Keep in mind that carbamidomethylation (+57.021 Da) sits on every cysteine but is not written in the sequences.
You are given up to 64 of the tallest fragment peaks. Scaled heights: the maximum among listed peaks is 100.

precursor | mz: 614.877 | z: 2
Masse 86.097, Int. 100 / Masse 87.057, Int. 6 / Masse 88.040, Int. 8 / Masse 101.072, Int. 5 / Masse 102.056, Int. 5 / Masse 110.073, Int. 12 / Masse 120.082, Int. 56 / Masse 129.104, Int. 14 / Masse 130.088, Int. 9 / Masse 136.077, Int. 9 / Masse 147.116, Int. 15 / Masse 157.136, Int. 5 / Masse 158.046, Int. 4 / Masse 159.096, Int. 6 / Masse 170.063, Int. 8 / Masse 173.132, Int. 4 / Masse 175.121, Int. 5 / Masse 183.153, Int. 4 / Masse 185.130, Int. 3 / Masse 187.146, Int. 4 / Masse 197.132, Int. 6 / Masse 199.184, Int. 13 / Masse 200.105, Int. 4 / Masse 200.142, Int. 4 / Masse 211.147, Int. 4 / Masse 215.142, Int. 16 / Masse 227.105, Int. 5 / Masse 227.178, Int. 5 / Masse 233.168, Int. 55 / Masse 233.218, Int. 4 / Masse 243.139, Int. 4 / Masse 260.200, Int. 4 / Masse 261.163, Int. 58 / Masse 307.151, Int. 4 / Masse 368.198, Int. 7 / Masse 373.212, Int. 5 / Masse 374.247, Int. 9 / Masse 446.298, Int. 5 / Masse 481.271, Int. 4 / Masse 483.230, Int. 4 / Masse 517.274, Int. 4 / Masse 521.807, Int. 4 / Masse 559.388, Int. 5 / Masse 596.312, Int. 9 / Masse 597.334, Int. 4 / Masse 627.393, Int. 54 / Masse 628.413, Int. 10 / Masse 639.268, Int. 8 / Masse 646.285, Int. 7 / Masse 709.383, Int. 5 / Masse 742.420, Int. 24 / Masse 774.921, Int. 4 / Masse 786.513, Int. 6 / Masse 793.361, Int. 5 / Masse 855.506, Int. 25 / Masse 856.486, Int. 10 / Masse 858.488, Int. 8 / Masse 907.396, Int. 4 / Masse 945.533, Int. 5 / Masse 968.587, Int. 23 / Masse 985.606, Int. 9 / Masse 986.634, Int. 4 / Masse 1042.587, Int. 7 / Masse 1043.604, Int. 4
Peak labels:
* 147.12 = y1+ +K
* 260.20 = y2+ +I
* 627.39 = y6+
* 742.42 = y7+ +D
* 855.51 = y8+ +I
* 968.59 = y9+ +I
* 261.16 = b2+ +LF
* 374.25 = b3+ +I
* 129.10 = y1-H2O+
* 130.09 = y1-NH3+
* 233.17 = a2+
* 199.18 = internal-II-CO
* 227.18 = internal-II
* 368.20 = internal-PNGV
* 86.10 = imm L/I
* 87.06 = imm N
* 88.04 = imm D
* 120.08 = imm F
ID: LFIIDPNGVIK - confident
PTMs: none
Source protein: Thioredoxin-dependent peroxide reductase, mitochondrial (PRDX3, P30048)
Precursor neutral mass: 1227.739 Da

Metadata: The analysed material came from Homo sapiens. The sample: strain: HK-2; material: cells. Enzymatic digestion was performed using trypsin. The fragmentation method was HCD, and the measurements were made on Q Exactive.